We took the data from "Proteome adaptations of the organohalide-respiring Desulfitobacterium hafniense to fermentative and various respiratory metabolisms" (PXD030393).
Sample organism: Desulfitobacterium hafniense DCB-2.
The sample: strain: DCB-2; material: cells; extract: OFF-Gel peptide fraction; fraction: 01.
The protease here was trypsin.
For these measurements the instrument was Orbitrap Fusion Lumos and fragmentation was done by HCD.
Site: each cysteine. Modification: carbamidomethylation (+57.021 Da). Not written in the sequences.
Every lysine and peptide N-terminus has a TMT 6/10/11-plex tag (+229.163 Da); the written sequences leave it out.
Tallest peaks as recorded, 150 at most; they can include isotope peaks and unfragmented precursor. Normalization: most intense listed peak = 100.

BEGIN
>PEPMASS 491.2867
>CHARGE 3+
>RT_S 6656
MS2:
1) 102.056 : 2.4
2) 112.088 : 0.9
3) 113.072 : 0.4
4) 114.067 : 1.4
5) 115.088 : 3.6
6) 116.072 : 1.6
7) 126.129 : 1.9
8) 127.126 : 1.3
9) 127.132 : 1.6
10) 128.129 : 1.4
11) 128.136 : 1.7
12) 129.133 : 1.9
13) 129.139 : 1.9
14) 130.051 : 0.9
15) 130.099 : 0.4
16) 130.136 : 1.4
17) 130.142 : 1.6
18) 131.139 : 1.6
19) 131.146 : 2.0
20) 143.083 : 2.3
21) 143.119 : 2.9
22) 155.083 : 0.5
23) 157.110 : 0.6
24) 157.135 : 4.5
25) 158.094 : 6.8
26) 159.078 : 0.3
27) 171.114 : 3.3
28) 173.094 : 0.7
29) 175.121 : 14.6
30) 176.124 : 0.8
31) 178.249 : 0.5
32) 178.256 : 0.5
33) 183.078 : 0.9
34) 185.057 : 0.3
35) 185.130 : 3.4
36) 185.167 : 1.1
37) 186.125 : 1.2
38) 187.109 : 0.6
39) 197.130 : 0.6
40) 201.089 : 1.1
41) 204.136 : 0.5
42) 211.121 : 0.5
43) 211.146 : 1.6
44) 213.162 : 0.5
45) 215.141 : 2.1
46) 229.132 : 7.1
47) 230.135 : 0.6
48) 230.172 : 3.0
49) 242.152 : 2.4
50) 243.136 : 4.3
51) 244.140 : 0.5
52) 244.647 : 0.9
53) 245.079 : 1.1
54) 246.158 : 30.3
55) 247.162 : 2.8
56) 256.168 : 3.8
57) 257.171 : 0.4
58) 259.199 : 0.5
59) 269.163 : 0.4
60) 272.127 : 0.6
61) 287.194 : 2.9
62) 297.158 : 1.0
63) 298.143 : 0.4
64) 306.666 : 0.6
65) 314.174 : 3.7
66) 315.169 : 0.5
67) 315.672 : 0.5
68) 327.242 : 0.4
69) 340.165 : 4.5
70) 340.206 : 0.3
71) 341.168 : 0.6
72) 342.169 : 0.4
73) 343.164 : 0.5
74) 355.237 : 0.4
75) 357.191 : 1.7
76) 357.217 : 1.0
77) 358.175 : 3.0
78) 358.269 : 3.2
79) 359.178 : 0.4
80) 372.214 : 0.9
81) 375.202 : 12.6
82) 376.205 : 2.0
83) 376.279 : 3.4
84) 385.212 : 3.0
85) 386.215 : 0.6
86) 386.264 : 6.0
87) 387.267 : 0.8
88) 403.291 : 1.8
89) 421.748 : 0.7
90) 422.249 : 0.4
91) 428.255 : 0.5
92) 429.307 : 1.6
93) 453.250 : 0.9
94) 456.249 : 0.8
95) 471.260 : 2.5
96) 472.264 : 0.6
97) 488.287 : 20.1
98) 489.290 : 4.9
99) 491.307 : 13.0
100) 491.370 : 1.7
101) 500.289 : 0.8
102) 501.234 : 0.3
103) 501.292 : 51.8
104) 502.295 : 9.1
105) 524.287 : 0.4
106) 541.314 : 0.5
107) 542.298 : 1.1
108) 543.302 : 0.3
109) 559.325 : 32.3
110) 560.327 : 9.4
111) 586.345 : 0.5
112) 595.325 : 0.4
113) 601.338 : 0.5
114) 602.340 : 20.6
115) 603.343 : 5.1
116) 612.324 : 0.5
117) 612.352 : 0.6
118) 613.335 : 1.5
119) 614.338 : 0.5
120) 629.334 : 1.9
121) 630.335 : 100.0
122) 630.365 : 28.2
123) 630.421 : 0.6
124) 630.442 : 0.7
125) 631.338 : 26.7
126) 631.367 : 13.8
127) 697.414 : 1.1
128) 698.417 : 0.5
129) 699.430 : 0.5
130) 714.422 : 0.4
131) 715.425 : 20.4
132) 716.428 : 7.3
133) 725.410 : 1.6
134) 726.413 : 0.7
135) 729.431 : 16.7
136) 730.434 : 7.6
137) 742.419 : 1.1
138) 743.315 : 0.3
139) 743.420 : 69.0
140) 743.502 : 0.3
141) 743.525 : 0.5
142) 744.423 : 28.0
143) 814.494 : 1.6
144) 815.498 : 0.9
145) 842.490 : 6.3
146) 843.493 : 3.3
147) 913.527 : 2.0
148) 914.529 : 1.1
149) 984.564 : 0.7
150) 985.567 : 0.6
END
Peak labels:
| m/z | ion |
|---|---|
| 175.121 | y1 +R |
| 246.158 | y2 +A |
| 375.202 | y3 +E |
| 488.287 | y4 +L |
| 244.647 | y4 2+ |
| 559.325 | y5 +A |
| 630.365 | y6 +A |
| 729.431 | y7 +V |
| 287.194 | b1 +G |
| 386.264 | b2 +V |
| 501.292 | b3 +D |
| 630.335 | b4 +E |
| 743.420 | b5 +L |
| 842.490 | b6 +V |
| 913.527 | b7 +A |
| 984.564 | b8 +A |
| 157.110 | y1-H2O |
| 158.094 | y1-NH3 |
| 229.132 | y2-NH3 |
| 357.191 | y3-H2O |
| 358.175 | y3-NH3 |
| 471.260 | y4-NH3 |
| 541.314 | y5-H2O |
| 542.298 | y5-NH3 |
| 612.352 | y6-H2O |
| 613.335 | y6-NH3 |
| 612.324 | b4-H2O |
| 725.410 | b5-H2O |
| 259.199 | a1 |
| 358.269 | a2 |
| 602.340 | a4 |
| 715.425 | a5 |
| 814.494 | a6 |
| 115.088 | int. AA-CO |
| 143.083 | int. AA |
| 143.119 | int. VA-CO |
| 157.135 | int. AL-CO |
| 171.114 | int. VA |
| 173.094 | int. EA-CO |
| 183.078 | int. EA-H2O |
| 185.130 | int. AL |
| 185.167 | int. LV-CO |
| 201.089 | int. EA |
| 213.162 | int. LV |
| 215.141 | int. EL-CO |
| 242.152 | int. VAA |
| 243.136 | int. EL |
| 245.079 | int. DE |
| 256.168 | int. AAL |
| 314.174 | int. ALE |
| 355.237 | int. LVAA |
| 385.212 | int. AALE |
| 102.056 | imm(E) |
| 112.088 | imm(R-NH3) |
| 230.172 | cleaved tag |
| 126.129 | reporter |
| 127.126 | reporter |
| 127.132 | reporter |
| 128.129 | reporter |
| 128.136 | reporter |
| 129.133 | reporter |
| 129.139 | reporter |
| 130.136 | reporter |
| 130.142 | reporter |
| 131.139 | reporter |
| 131.146 | reporter |
| 176.124 | y1 M+1 |
| 230.135 | y2-NH3 M+1 |
| 244.140 | int. EL M+1 |
| 247.162 | y2 M+1 |
| 257.171 | int. AAL M+1 |
| 359.178 | y3-NH3 M+1 |
| 376.205 | y3 M+1 |
| 386.215 | int. AALE M+1 |
| 387.267 | b2 M+1 |
| 472.264 | y4-NH3 M+1 |
| 489.290 | y4 M+1 |
| 502.295 | b3 M+1 |
| 543.302 | y5-NH3 M+1 |
| 560.327 | y5 M+1 |
| 603.343 | a4 M+1 |
| 614.338 | y6-NH3 M+1 |
| 716.428 | a5 M+1 |
| 726.413 | b5-H2O M+1 |
| 730.434 | y7 M+1 |
| 744.423 | b5 M+1 |
| 815.498 | a6 M+1 |
| 843.493 | b6 M+1 |
| 914.529 | b7 M+1 |
| 985.567 | b8 M+1 |
Possible peptides:
  GVDELVAALEAR (prob. 99%)
PTMs: only the fixed ones
Formula: C61[13C]4H111N16[15N]O21
Calculated monoisotopic mass: 1470.8245 Da
Precursor mass error: +9.3 ppm
Explained intensity: 86%
Cleavages seen: 11 of 11
Protein: ATP-dependent RNA helicase CshA (Dhaf_3118, B8G080)
Residues: 258-269